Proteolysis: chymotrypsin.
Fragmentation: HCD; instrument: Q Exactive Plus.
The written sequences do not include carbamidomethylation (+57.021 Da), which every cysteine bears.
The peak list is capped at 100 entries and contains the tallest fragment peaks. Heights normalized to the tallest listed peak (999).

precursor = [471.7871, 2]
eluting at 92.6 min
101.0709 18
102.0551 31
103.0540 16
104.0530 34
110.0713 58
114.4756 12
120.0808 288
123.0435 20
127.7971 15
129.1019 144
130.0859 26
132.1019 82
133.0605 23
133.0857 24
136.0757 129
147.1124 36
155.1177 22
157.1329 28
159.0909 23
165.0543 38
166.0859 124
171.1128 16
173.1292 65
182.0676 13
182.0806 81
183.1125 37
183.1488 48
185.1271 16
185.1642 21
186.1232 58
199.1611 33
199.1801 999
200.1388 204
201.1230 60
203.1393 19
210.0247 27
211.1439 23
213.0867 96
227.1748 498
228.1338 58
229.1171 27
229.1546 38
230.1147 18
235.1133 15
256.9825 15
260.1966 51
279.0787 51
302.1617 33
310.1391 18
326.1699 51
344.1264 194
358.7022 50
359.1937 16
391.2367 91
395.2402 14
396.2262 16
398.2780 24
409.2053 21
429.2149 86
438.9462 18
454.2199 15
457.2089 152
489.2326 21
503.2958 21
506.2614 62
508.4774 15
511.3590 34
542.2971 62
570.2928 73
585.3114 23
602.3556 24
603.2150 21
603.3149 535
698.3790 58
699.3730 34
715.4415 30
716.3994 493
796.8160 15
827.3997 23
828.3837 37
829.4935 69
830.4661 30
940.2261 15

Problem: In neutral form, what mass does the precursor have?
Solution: The calculation (m/z − 1.00728) × 2 returns 941.560 Da.

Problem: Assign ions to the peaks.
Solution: immonium M (104.0530); y1-H2O (129.1019); y1-NH3 (130.0859); y1 (147.1124); int(LP-CO) (183.1488); a2 (199.1801); int(LP) (211.1439); int(PD) (213.0867); b2 (227.1748); y2 (260.1966); y5 2+ (302.1617); int(LPD) (326.1699); int(PDM) (344.1264); y6 2+ (358.7022); y3 (391.2367); int(LPDM) (457.2089); y4-NH3 (489.2326); y4 (506.2614); y5 (603.3149); y6-NH3 (699.3730); y6 (716.3994)

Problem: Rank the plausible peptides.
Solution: LILPDMLK [confident]

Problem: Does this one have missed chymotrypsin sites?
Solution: The peptide has 2, after L1 and L7.